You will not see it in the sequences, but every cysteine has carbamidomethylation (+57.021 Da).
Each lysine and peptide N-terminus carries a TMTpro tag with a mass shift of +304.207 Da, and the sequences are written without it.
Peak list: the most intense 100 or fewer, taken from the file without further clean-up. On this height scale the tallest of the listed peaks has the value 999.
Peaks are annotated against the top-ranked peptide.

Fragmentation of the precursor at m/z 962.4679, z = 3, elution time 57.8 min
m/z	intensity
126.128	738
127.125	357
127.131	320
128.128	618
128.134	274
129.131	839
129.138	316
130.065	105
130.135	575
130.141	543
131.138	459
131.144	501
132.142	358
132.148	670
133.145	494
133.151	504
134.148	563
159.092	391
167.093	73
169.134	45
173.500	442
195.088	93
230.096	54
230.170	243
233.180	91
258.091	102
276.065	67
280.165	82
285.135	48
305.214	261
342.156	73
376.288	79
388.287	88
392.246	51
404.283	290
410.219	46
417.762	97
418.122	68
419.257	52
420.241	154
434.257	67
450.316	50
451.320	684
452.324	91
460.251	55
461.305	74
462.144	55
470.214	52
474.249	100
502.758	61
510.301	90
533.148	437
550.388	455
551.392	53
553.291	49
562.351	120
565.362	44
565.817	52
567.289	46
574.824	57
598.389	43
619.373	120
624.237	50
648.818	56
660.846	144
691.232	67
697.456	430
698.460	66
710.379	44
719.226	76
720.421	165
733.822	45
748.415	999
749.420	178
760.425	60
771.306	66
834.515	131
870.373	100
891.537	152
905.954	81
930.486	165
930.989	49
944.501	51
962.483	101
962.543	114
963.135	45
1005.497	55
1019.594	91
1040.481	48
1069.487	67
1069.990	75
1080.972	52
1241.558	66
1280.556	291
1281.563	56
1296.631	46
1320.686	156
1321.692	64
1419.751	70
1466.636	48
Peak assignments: y1 +K at 451.320, y2 +V at 550.388, y3 +F at 697.456, y4 +H at 834.515, y4++ at 417.762, y5 +G at 891.537, y7 +GA at 1019.594, y7++ at 510.301, y8++ +E at 574.824, y10 +GD at 1320.686, y10++ at 660.846, y11 +V at 1419.751, y11++ at 710.379, y16++ at 1069.487, y20++ at 1241.558, b1 +V at 404.283, b2 +G at 461.305, b3 +T at 562.351, b4 +G at 619.373, b5 +E at 748.415, b7 +PC at 1005.497, b9 +CD at 1280.556, b10 +W at 1466.636, y8-H2O++ at 565.817, a1 at 376.288, a5 at 720.421, int(GH-CO) at 167.093, int(GH) at 195.088, int(PC-CO) at 230.096, int(PC) at 258.091, int(CD) at 276.065, int(HF) at 285.135, int(GHF) at 342.156, int(PCC) at 418.122, int(CDW) at 462.144, int(PCCD) at 533.148, int(PCCDW) at 719.226, imm. W at 159.092, cleaved tag at 305.214, reporter ion at 126.128, reporter ion at 127.125, reporter ion at 127.131, reporter ion at 128.128, reporter ion at 128.134, reporter ion at 129.131, reporter ion at 129.138, reporter ion at 130.135, reporter ion at 130.141, reporter ion at 131.138, reporter ion at 131.144, reporter ion at 132.142, reporter ion at 132.148, reporter ion at 133.145, reporter ion at 133.151, reporter ion at 134.148, y1 iso1 at 452.324, y2 iso1 at 551.392, y3 iso1 at 698.460, b5 iso1 at 749.420, y16++ iso1 at 1069.990, b9 iso1 at 1281.563, y10 iso1 at 1321.692
Candidate peptides:
- VGTGEPCCDWVGDEGAGHFVK | 99%
Chemical formula: C113[13C]14H191N29[15N]4O39S2; Precursor error: +1.7 ppm; Share of listed intensity explained: 83%; Backbone bonds with an ion: 16 of 20; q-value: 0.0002; From protein: 6-phosphogluconate dehydrogenase, decarboxylating (Pgd, P85968); Protein positions: 164-184; Precursor neutral mass: 2884.382 Da

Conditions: The sample originates from Rattus norvegicus. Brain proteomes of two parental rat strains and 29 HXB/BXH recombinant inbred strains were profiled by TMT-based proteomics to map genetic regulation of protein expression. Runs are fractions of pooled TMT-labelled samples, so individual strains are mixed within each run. Sample conditions: material: whole brain. Proteins were subjected to digestion with trypsin. Fragment spectra were generated by HCD and measured on Orbitrap Fusion.